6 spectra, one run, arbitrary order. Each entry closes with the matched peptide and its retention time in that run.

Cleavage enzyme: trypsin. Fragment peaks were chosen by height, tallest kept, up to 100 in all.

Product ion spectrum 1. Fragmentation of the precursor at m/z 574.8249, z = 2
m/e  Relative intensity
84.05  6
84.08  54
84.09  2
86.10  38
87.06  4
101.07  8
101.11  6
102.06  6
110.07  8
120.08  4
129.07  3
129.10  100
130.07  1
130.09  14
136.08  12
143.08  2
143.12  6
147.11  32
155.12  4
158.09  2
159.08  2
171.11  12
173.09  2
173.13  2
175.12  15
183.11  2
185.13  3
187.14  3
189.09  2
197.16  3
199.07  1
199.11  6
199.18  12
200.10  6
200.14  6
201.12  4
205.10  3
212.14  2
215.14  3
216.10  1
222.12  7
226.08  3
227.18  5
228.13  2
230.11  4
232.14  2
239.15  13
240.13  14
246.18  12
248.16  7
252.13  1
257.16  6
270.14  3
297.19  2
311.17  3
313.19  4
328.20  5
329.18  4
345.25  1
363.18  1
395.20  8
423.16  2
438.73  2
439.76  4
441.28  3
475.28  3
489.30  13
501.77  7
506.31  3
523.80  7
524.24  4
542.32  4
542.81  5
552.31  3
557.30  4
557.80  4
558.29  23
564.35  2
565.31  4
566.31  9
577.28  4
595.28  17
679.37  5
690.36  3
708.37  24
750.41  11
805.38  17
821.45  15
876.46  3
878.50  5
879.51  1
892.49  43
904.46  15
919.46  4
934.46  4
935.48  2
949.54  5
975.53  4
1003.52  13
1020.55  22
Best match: KQAIIAEYGR
How sure: firm
Close rivals: none close
Interpreted peaks: 84.05 imm E-H2O; 84.08 imm K-NH3; 86.10 imm L/I; 101.07 imm Q; 101.11 a1; 102.06 imm E; 136.08 imm Y; 158.09 y1-NH3; 175.12 y1; 232.14 y2; 239.15 b2-H2O; 240.13 b2-NH3; 257.16 b2; 311.17 b3-NH3; 313.19 int. QAI; 328.20 b3; 395.20 y3; 441.28 b4; 501.77 y9-H2O 2+; 524.24 y4; 566.31 p-NH3 2+; 595.28 y5; 690.36 y6-H2O; 708.37 y6; 821.45 y7; 892.49 y8; 1003.52 y9-NH3; 1020.55 y9
RT: 22.7 min

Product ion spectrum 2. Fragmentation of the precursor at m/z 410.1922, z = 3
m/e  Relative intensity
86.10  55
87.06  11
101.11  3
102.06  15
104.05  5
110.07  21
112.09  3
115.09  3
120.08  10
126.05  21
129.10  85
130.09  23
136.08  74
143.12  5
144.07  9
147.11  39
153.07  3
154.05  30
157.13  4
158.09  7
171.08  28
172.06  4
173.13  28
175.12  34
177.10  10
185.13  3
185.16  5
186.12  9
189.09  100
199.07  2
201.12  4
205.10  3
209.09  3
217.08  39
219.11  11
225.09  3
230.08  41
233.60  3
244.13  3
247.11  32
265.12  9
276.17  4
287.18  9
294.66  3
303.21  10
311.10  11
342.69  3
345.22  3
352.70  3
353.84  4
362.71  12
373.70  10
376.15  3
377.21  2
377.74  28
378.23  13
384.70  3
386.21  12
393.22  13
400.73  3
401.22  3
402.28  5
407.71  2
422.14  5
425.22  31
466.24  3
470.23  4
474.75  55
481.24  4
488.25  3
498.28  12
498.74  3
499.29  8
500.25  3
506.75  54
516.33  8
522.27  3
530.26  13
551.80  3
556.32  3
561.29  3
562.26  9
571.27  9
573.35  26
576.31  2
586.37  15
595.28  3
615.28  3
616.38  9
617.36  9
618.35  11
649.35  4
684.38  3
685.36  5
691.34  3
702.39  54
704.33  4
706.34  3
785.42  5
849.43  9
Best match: SEYM(ox)EGNVRK
How sure: firm
Close rivals: none close
Interpreted peaks: 87.06 imm N; 101.11 imm K; 102.06 imm E; 104.05 imm M; 112.09 imm R-NH3; 129.10 y1-H2O; 130.09 y1-NH3; 136.08 imm Y; 147.11 y1; 189.09 a2; 199.07 b2-H2O; 217.08 b2; 287.18 y5 2+; 303.21 y2; 342.69 y6-H2O 2+; 393.22 y7-CH4SO 2+; 402.28 y3; 425.22 y7 2+; 474.75 y8-CH4SO 2+; 506.75 y8 2+; 516.33 y4; 556.32 y5-NH3; 562.26 y9-H2O 2+; 571.27 y9 2+; 573.35 y5; 684.38 y6-H2O; 685.36 y6-NH3; 702.39 y6; 785.42 y7-CH4SO; 849.43 y7
RT: 11.4 min

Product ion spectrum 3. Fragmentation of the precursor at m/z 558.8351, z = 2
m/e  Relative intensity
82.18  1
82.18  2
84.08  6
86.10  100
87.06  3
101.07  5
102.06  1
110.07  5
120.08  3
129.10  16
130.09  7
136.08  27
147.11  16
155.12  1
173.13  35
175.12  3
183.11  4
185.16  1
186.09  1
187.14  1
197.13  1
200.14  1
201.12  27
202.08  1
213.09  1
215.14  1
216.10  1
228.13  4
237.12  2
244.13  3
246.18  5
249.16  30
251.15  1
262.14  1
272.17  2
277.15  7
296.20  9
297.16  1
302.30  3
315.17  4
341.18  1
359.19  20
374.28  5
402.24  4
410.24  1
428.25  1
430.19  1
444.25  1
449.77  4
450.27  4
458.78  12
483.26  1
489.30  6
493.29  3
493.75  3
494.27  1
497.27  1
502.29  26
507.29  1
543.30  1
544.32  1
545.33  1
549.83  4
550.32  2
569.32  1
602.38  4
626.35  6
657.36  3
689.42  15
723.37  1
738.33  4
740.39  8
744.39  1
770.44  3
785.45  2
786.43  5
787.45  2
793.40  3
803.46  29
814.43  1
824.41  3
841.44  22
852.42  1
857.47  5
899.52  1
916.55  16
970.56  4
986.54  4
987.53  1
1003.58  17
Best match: ISLNSIDKVK
How sure: firm
Close rivals: none close
Interpreted peaks: 84.08 imm K-NH3; 86.10 imm L/I; 87.06 imm N; 129.10 y1-H2O; 130.09 y1-NH3; 147.11 y1; 173.13 a2; 183.11 b2-H2O; 200.14 int. LN-CO; 201.12 b2; 202.08 int. NS; 228.13 int. LN; 244.13 int. DK; 246.18 y2; 296.20 b3-H2O; 297.16 int. SLN-H2O; 315.17 int. SLN; 374.28 y3; 402.24 y7 2+; 410.24 b4-H2O; 428.25 b4; 430.19 int. NSID; 444.25 int. SIDK; 449.77 y8-H2O 2+; 450.27 y8-NH3 2+; 458.78 y8 2+; 489.30 y4; 493.29 y9-H2O 2+; 497.27 b5-H2O; 502.29 y9 2+; 549.83 p-H2O 2+; 550.32 p-NH3 2+; 602.38 y5; 689.42 y6; 785.45 y7-H2O; 786.43 y7-NH3; 803.46 y7; 899.52 y8-NH3; 916.55 y8; 970.56 b9; 1003.58 y9
RT: 30.8 min

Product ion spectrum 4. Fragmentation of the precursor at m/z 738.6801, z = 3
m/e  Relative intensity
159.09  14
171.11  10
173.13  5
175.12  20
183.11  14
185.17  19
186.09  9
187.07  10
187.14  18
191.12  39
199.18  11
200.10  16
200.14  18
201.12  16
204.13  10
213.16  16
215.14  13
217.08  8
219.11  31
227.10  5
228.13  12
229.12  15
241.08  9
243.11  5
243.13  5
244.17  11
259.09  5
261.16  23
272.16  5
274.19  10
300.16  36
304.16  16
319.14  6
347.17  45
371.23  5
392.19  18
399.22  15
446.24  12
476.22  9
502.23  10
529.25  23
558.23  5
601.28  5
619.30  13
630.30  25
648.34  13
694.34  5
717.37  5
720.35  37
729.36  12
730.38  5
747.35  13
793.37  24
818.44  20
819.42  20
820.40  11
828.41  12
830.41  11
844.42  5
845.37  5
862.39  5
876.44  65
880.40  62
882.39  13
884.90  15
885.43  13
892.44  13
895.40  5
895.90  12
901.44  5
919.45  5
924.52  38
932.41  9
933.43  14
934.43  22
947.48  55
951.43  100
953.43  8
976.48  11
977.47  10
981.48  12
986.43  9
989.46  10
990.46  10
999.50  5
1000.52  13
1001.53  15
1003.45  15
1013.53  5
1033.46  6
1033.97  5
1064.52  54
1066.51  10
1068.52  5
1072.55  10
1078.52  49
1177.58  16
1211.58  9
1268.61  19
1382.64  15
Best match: FAQVEEQNGFIASYTHMGGK
How sure: firm
Close rivals: none close
Interpreted peaks: 191.12 a2; 204.13 y2; 219.11 b2; 261.16 y3; 272.16 int. IAS; 319.14 int. NGF; 347.17 b3; 392.19 y4; 446.24 b4; 476.22 y9 2+; 529.25 y5; 630.30 y6; 747.35 y14-NH3 2+; 793.37 y7; 862.39 y8-H2O; 880.40 y8; 884.90 y16 2+; 933.43 y9-H2O; 934.43 y17 2+; 951.43 y9; 986.43 b9-NH3; 989.46 y18-H2O 2+; 1003.45 b9; 1033.97 y19 2+; 1064.52 y10; 1211.58 y11; 1268.61 y12; 1382.64 y13
RT: 45.5 min

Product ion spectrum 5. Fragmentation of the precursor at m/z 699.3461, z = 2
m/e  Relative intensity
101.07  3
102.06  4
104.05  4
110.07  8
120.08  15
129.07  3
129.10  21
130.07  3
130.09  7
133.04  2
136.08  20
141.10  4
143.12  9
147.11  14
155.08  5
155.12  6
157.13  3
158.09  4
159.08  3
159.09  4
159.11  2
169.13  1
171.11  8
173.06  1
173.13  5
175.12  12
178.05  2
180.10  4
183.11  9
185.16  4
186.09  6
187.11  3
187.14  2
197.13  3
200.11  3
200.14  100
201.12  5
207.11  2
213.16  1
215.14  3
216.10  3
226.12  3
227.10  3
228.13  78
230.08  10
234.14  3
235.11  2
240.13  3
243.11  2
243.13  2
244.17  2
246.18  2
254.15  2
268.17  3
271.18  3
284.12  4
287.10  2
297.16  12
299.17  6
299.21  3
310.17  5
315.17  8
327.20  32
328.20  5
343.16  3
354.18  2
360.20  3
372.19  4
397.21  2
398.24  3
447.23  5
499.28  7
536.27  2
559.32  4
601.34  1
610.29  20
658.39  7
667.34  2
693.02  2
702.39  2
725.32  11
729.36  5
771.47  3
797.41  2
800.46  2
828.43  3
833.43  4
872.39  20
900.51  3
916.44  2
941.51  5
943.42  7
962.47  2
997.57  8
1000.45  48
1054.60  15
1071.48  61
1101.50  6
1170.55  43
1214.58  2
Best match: NIVAGAFDYSGQR
How sure: firm
Close rivals: none close
Interpreted peaks: 101.07 imm Q; 120.08 imm F; 129.07 int. AG; 136.08 imm Y; 143.12 int. VA-CO; 158.09 y1-NH3; 171.11 int. VA; 175.12 y1; 185.16 int. IV-CO; 186.09 int. GQ; 200.14 a2; 213.16 int. IV; 228.13 b2; 299.17 int. VAGA; 299.21 a3; 310.17 b3-NH3; 327.20 b3; 360.20 y3; 398.24 b4; 447.23 y4; 610.29 y5; 725.32 y6; 872.39 y7; 943.42 y8; 1000.45 y9; 1071.48 y10; 1170.55 y11
RT: 42.2 min

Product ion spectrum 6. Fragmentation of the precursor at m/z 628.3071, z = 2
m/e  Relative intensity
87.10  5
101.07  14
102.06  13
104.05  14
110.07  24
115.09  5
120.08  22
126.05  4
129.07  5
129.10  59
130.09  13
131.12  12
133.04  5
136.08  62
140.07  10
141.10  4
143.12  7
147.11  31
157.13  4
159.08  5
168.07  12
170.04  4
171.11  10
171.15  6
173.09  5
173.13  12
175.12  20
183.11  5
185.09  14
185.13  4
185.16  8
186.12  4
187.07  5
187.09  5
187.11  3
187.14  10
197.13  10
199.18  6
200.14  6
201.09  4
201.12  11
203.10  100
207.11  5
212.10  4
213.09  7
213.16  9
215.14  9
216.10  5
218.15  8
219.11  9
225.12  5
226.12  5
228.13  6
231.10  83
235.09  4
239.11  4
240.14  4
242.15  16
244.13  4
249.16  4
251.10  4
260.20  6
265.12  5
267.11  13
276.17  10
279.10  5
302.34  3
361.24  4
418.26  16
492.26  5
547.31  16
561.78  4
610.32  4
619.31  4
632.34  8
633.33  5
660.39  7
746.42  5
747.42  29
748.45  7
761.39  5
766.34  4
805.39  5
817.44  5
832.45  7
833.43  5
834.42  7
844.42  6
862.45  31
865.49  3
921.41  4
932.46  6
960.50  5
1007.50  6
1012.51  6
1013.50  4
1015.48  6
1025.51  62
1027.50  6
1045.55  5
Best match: TEYDSIEGTIK
How sure: firm
Close rivals: none close
Interpreted peaks: 102.06 imm E; 129.10 y1-H2O; 130.09 y1-NH3; 136.08 imm Y; 147.11 y1; 159.08 int. GT; 173.13 int. SI-CO; 183.11 int. SI-H2O; 187.07 int. EG; 187.14 int. TI-CO; 197.13 int. TI-H2O; 201.12 int. SI; 203.10 a2; 213.09 b2-H2O; 215.14 int. TI; 231.10 b2; 251.10 int. YD-CO; 260.20 y2; 279.10 int. YD; 361.24 y3; 418.26 y4; 547.31 y5; 660.39 y6; 747.42 y7; 862.45 y8; 1007.50 y9-H2O; 1025.51 y9
RT: 36.2 min